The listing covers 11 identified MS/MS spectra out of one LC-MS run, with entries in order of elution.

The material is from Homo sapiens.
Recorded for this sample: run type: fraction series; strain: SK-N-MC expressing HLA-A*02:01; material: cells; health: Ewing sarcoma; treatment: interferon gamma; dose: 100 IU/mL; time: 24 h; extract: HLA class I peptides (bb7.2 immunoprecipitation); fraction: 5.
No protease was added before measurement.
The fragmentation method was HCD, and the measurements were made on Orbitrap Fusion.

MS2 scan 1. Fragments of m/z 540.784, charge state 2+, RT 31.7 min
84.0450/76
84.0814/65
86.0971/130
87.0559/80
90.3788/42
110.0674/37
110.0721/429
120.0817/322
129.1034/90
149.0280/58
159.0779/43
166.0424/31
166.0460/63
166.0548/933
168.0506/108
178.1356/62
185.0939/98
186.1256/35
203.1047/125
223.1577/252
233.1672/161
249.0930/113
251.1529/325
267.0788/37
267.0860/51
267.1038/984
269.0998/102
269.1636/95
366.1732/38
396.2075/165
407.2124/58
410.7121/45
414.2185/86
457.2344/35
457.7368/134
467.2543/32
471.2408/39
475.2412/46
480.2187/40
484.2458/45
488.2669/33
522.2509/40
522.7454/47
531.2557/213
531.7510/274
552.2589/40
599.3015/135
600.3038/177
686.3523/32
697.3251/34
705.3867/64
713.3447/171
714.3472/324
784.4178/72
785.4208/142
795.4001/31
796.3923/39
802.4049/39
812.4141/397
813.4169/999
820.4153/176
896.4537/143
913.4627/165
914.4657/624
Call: FLDGGKGHHL - 99%
Matched intensity: 24% | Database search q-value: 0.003 | Protein: Torsin-1A-interacting protein 2 (TOR1AIP2, Q8NFQ8) | Order taken from the database: G4-H8
Labelled peaks:
84.0814 → imm K-NH3
86.0971 → imm L/I
110.0721 → imm H
120.0817 → imm F
233.1672 → a2
251.1529 → y2-H2O
269.1636 → y2
410.7121 → y8²⁺
467.2543 → y9²⁺
475.2412 → b9²⁺
705.3867 → y7
784.4178 → a8
802.4049 → y8-H2O
812.4141 → b8
820.4153 → y8

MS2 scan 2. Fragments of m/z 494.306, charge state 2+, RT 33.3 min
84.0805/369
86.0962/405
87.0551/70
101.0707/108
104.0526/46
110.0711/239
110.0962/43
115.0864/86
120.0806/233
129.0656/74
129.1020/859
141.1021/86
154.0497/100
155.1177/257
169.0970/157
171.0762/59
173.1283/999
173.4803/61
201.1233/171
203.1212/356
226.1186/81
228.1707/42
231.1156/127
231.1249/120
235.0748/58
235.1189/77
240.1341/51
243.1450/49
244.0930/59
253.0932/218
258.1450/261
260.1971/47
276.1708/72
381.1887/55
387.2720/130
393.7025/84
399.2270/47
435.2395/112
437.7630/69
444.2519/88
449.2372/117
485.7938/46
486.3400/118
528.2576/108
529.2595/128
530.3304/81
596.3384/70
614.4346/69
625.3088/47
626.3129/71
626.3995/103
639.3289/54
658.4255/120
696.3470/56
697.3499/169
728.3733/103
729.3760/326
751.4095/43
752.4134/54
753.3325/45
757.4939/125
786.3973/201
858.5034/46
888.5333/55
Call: VMVKGVNKL - 99%
Matched intensity: 21% | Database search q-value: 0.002 | Protein: Renin receptor (ATP6AP2, O75787) | Order taken from the database: G5-N7, K8-L9
Labelled peaks:
84.0805 → imm K-NH3
86.0962 → imm L/I
87.0551 → imm N
104.0526 → imm M
203.1212 → a2
231.1156 → b2
260.1971 → y2
485.7938 → precursor-NH3²⁺
530.3304 → y5
658.4255 → y6
757.4939 → y7
888.5333 → y8

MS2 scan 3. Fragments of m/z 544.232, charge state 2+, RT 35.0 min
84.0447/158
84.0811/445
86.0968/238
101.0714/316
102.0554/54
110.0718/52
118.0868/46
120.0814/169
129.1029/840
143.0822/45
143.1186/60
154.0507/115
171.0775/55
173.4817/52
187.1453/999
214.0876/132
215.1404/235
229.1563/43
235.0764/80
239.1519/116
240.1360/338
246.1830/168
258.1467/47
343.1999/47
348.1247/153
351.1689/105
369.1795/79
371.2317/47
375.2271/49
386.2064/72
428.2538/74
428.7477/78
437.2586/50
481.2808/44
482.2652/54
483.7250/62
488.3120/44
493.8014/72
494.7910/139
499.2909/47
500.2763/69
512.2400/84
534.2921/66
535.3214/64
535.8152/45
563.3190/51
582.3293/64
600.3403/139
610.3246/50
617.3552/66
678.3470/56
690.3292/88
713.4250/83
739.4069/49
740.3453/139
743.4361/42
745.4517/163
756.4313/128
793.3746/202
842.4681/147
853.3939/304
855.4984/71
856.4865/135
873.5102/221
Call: SM(ox)YSRVPEC - 90%
Matched intensity: 13% | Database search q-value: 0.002 | Protein: Eukaryotic translation initiation factor 3 subunit L (EIF3L, Q9Y262) | Order taken from the database: S1-M2, S4-V6, P7-E8
Labelled peaks:
84.0447 → imm E-H2O
102.0554 → imm E
171.0775 → b2-CH4SO
235.0764 → b2
348.1247 → y3
483.7250 → b8²⁺
690.3292 → y6
740.3453 → b6
853.3939 → y7
Probably mixed in: TLQKEIEKV/2 at m/z 544.32, with y1 118.0868, b2 215.1404, y2 246.1830, b3 343.1999, y3 375.2271, y4 488.3120, b5 600.3403, y5 617.3552, b6 713.4250, y6 745.4517, b7 842.4681, y7 873.5102

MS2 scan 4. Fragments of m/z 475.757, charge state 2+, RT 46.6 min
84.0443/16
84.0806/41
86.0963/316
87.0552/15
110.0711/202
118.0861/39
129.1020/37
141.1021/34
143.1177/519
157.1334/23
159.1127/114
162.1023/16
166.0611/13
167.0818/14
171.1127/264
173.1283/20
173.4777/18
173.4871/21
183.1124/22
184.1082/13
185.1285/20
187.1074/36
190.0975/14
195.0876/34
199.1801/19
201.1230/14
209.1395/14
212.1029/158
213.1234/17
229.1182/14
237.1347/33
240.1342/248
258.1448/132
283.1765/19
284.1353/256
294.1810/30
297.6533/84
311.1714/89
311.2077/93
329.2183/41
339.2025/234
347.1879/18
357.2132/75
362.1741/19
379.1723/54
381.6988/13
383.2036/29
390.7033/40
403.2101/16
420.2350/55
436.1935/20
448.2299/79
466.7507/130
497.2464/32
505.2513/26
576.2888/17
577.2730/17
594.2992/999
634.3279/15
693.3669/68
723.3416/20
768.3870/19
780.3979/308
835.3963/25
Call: GLSVPNVHGA - 99%
Matched intensity: 86% | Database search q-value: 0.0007 | Protein: Polypyrimidine tract-binding protein 1 (PTBP1, P26599) | Order taken from the database: G1-L2, H8-A10
Labelled peaks:
86.0963 → imm L/I
87.0552 → imm N
110.0711 → imm H
143.1177 → a2
159.1127 → int SV-CO
171.1127 → b2
173.1283 → int LS-CO
183.1124 → int LS-H2O
184.1082 → int PN-CO
187.1074 → int SV
195.0876 → int HG
201.1230 → int LS
209.1395 → int VH-CO
212.1029 → int PN
237.1347 → int VH
240.1342 → b3-H2O
258.1448 → b3
284.1353 → y3
297.6533 → y6²⁺
311.1714 → int VPN
329.2183 → a4
339.2025 → b4-H2O
347.1879 → y7²⁺
357.2132 → b4
381.6988 → y8-H2O²⁺
383.2036 → y4
390.7033 → y8²⁺
448.2299 → int PNVH
466.7507 → precursor-H2O²⁺
497.2464 → y5
505.2513 → int PNVHG
577.2730 → y6-NH3
594.2992 → y6
693.3669 → y7
780.3979 → y8

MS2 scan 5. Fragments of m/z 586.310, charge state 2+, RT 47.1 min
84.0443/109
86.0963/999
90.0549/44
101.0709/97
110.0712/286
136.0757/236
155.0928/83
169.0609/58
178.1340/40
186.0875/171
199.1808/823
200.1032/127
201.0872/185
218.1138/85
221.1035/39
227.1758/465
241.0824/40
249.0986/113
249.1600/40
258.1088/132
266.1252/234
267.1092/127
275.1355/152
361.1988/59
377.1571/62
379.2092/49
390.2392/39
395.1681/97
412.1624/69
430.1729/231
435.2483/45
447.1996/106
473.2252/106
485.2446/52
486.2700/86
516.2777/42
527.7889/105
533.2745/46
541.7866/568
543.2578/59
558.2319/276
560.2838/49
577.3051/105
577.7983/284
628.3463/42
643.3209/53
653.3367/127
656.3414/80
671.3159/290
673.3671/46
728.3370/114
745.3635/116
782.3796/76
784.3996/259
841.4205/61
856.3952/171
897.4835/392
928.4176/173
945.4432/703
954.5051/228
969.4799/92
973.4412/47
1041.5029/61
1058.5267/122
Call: ILYEHQLGQA - 99%
Matched intensity: 83% | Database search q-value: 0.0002 | Protein: Protein PRRC2C (PRRC2C, Q9Y520) | Order taken from the database: none
Labelled peaks:
84.0443 → imm E-H2O
86.0963 → imm L/I
90.0549 → y1
101.0709 → imm Q
110.0712 → imm H
136.0757 → imm Y
186.0875 → int GQ
199.1808 → a2
200.1032 → y2-H2O
201.0872 → y2-NH3
218.1138 → y2
227.1758 → b2
249.0986 → int EH-H2O
258.1088 → y3-NH3
266.1252 → int HQ
267.1092 → int EH
275.1355 → y3
377.1571 → int EHQ-H2O
379.2092 → int HQL
390.2392 → b3
395.1681 → int EHQ
412.1624 → int YEH-H2O
430.1729 → int YEH
473.2252 → y8²⁺
516.2777 → y5
533.2745 → b9-NH3²⁺
541.7866 → b9²⁺
543.2578 → int LYEH
558.2319 → int YEHQ
577.3051 → precursor-H2O²⁺
577.7983 → precursor-NH3²⁺
628.3463 → a5
653.3367 → y6
656.3414 → b5
782.3796 → y7
784.3996 → b6
897.4835 → b7
928.4176 → y8-NH3
945.4432 → y8
954.5051 → b8
1041.5029 → y9-NH3
1058.5267 → y9

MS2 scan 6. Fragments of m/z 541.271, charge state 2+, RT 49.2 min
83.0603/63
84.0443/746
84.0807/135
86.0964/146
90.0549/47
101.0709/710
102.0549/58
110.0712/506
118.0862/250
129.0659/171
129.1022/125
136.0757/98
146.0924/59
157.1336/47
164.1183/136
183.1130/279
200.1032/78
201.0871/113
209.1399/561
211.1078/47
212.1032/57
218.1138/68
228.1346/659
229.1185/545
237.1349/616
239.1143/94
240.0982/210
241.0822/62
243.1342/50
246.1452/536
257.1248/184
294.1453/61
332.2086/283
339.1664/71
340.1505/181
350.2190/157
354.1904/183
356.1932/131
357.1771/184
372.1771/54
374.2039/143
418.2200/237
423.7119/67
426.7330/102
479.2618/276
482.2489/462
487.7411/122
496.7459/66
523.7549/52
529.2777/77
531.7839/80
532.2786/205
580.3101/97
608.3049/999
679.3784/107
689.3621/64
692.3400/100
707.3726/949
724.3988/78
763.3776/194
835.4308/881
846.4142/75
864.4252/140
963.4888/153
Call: KVWDYATQA - 90%
Matched intensity: 20% | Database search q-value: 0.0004 | Protein: WD repeat-containing protein 90 (WDR90, Q96KV7) | Order taken from the database: K1-D4
Labelled peaks:
84.0443 → imm Q-NH3
84.0807 → imm K-NH3
90.0549 → y1
101.0709 → imm Q
136.0757 → imm Y
200.1032 → y2-H2O
201.0871 → y2-NH3
218.1138 → y2
423.7119 → b7-H2O²⁺
487.7411 → b8-H2O²⁺
496.7459 → b8²⁺
529.2777 → b4
692.3400 → b5
763.3776 → b6
846.4142 → b7-H2O
864.4252 → b7
Probably mixed in: HVLEEVQQV/2 at m/z 540.79, with y1 118.0862, b2 237.1349, y2 246.1452, b3 350.2190, y3 374.2039, b4 479.2618, b5 608.3049, b6 707.3726, b7 835.4308, b8 963.4888

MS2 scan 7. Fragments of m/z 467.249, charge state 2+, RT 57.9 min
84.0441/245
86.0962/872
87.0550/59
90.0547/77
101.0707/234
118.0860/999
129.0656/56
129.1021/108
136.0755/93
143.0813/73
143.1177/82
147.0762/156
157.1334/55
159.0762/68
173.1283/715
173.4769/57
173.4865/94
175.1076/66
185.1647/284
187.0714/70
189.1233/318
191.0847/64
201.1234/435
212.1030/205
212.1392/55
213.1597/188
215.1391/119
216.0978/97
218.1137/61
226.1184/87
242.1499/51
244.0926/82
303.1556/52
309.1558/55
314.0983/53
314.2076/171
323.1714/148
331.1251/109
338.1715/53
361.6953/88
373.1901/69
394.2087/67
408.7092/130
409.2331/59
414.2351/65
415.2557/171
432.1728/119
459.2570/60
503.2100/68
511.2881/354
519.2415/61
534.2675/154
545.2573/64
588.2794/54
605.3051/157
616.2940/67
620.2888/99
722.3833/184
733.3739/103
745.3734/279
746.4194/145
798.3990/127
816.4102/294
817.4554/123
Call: SLITSQDAV - 99%
Matched intensity: 58% | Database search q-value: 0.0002 | Protein: Protein strawberry notch homolog 1 (SBNO1, A3KN83) | Order taken from the database: S1-L2, S5-D7
Labelled peaks:
84.0441 → imm Q-NH3
86.0962 → imm L/I
101.0707 → imm Q
118.0860 → y1
159.0762 → int DA-CO
173.1283 → a2
187.0714 → int DA
189.1233 → y2
201.1234 → b2
215.1391 → int IT
216.0978 → int SQ
244.0926 → int QD
314.2076 → b3
331.1251 → int SQD
415.2557 → b4
432.1728 → int TSQD
519.2415 → y5
620.2888 → y6
733.3739 → y7
745.3734 → b7
798.3990 → b8-H2O
816.4102 → b8
Probably mixed in: VLPNPPQAV/2 at m/z 467.77, with b2 213.1597, y4 414.2351, y5 511.2881, y7 722.3833, b7 746.4194, b8 817.4554

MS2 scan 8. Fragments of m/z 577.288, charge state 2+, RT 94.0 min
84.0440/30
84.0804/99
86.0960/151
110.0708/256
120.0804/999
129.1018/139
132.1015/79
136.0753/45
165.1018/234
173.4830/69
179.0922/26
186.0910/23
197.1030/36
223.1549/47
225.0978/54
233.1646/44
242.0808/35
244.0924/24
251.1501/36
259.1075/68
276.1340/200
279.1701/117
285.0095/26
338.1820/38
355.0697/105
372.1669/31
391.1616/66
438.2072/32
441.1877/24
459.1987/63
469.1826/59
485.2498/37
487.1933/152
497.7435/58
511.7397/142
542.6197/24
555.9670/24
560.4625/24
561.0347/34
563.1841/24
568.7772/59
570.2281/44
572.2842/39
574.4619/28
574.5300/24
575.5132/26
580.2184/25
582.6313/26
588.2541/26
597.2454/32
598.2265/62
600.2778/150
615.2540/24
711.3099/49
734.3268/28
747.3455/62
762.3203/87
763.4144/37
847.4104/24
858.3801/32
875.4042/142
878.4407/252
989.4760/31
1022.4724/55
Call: FQDFSHIFL - 99%
Matched intensity: 65% | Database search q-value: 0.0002 | Protein: Histone-lysine N-methyltransferase 2C (KMT2C, Q8NEZ4) | Order taken from the database: F1-Q2, F4-H6
Labelled peaks:
84.0440 → imm Q-NH3
86.0960 → imm L/I
110.0708 → imm H
120.0804 → imm F
132.1015 → y1
197.1030 → int SH-CO
223.1549 → int HI-CO
225.0978 → int SH
244.0924 → int QD
251.1501 → int HI
259.1075 → b2-NH3
276.1340 → b2
279.1701 → y2
338.1820 → int SHI
372.1669 → int FSH
391.1616 → b3
438.2072 → b7²⁺
485.2498 → int FSHI
487.1933 → int DFSH
511.7397 → b8²⁺
568.7772 → precursor-NH3²⁺
734.3268 → a6
762.3203 → b6
763.4144 → y6
847.4104 → a7
858.3801 → b7-NH3
875.4042 → b7
878.4407 → y7
989.4760 → y8-NH3
1022.4724 → b8

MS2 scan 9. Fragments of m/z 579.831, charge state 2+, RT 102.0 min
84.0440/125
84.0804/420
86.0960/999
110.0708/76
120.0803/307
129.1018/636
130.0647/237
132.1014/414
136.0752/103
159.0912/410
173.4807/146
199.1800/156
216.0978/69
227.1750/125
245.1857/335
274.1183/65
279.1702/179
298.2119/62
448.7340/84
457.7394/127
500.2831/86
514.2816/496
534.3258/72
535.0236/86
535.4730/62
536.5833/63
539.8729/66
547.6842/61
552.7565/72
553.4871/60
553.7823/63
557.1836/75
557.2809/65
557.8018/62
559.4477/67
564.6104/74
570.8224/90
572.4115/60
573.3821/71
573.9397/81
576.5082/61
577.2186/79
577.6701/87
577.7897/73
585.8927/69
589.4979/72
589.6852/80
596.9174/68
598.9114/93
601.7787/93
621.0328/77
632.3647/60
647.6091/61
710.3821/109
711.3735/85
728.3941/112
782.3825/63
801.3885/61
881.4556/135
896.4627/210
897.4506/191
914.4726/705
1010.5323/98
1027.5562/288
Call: LLAQNTSWLL - 99%
Matched intensity: 48% | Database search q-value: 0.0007 | Protein: Thy-1 membrane glycoprotein (THY1, P04216) | Order taken from the database: Q4-S7
Labelled peaks:
84.0440 → imm Q-NH3
86.0960 → imm L/I
132.1014 → y1
159.0912 → imm W
199.1800 → a2
216.0978 → int NT
227.1750 → b2
245.1857 → y2
274.1183 → int SW
298.2119 → b3
500.2831 → y4-H2O
570.8224 → precursor-H2O²⁺
710.3821 → b7-H2O
711.3735 → b7-NH3
728.3941 → b7
896.4627 → b8-H2O
897.4506 → b8-NH3
914.4726 → b8
1010.5323 → b9-NH3
1027.5562 → b9

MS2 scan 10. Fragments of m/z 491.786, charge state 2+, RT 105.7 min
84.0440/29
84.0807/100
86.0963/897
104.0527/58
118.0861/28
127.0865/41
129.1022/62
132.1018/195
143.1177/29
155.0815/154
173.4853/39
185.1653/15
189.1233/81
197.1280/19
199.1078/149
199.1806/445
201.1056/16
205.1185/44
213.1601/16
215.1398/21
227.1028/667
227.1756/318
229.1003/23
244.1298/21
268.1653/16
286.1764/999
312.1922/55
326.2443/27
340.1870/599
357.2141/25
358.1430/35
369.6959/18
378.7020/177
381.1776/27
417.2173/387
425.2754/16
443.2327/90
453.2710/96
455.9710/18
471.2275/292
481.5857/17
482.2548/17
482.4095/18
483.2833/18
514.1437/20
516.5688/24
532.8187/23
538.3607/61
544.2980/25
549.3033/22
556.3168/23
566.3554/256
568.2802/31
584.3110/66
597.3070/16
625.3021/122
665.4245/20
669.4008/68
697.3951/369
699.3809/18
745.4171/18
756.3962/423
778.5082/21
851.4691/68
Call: LLPEIMPGL - 99%
Matched intensity: 85% | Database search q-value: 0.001 | Protein: CLIP-associating protein 2 (CLASP2, O75122) | Order taken from the database: P3-E4
Labelled peaks:
84.0440 → imm E-H2O
86.0963 → imm L/I
104.0527 → imm M
127.0865 → int PG-CO
132.1018 → y1
155.0815 → int PG
189.1233 → y2
199.1078 → int PE-CO
199.1806 → a2
201.1056 → int MP-CO
227.1028 → int PE
227.1756 → b2
229.1003 → int MP
268.1653 → y3-H2O
286.1764 → y3
340.1870 → int LPE
417.2173 → y4
425.2754 → a4
453.2710 → b4
471.2275 → int PEIM
538.3607 → a5
566.3554 → b5
568.2802 → int PEIMP
625.3021 → int PEIMPG
669.4008 → a6
697.3951 → b6
756.3962 → y7
851.4691 → b8

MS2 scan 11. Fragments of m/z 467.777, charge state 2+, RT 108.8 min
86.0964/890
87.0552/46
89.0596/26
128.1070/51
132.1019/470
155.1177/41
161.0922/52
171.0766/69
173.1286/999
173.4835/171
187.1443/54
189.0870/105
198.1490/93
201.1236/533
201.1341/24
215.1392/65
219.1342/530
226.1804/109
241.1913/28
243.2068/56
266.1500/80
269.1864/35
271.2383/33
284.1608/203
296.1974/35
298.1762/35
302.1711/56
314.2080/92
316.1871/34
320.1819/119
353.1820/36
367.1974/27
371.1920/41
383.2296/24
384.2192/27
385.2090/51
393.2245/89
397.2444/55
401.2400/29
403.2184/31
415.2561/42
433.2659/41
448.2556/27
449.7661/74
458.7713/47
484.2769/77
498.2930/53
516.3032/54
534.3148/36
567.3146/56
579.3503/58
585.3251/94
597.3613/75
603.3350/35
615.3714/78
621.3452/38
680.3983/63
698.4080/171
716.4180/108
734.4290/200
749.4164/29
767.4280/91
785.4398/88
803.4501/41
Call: SILSTLTSL - 99%
Matched intensity: 74% | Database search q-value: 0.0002 | Protein: Transmembrane protein 41A (TMEM41A, Q96HV5) | Order taken from the database: S1-I2
Labelled peaks:
86.0964 → imm L/I
132.1019 → y1
161.0922 → int ST-CO
171.0766 → int ST-H2O
173.1286 → a2
187.1443 → int TL-CO
189.0870 → int ST
201.1236 → b2
215.1392 → int TL
219.1342 → y2
296.1974 → b3-H2O
298.1762 → int TLT-H2O
302.1711 → y3-H2O
314.2080 → b3
316.1871 → int TLT
320.1819 → y3
383.2296 → b4-H2O
401.2400 → b4
403.2184 → int STLT
415.2561 → y4-H2O
433.2659 → y4
458.7713 → precursor-H2O²⁺
484.2769 → b5-H2O
516.3032 → y5-H2O
534.3148 → y5
597.3613 → b6-H2O
603.3350 → y6-H2O
615.3714 → b6
621.3452 → y6
698.4080 → b7-H2O
716.4180 → b7
734.4290 → y7
785.4398 → b8-H2O
803.4501 → b8